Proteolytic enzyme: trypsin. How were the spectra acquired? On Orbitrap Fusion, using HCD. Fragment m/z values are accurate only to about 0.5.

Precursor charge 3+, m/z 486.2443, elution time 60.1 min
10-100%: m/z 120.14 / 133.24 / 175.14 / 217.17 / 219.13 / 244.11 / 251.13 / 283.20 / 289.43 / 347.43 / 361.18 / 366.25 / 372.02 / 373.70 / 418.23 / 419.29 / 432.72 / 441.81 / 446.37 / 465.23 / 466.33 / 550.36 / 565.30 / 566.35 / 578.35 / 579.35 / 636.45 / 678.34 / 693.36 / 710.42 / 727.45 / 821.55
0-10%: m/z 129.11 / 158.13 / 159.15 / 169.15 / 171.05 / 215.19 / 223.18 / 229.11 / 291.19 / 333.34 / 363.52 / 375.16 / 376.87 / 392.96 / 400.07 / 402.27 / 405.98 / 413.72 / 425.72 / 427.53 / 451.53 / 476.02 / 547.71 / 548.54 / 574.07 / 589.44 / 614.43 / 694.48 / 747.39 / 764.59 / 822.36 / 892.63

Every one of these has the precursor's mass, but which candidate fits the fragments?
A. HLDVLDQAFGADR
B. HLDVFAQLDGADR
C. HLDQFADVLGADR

Candidate A. b and y ions matched in the spectrum: 18 for A, 8 for B and 7 for C.

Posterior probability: 99%
Peak assignments: 120.14 = imm F; 158.13 = y1-17; 175.14 = y1; 223.18 = a2; 251.13 = b2; 283.20 = y5^2; 347.43 = b6^2; 361.18 = y3; 366.25 = b3; 402.27 = b7-18^2; 418.23 = y4; 419.29 = y4 iso1; 465.23 = b4; 466.33 = b4 iso1; 550.36 = a5; 565.30 = y5; 566.35 = y5 iso1; 578.35 = b5; 579.35 = b5 iso1; 636.45 = y6; 693.36 = b6; 694.48 = b6 iso1; 747.39 = y7-17; 821.55 = b7; 822.36 = b7 iso1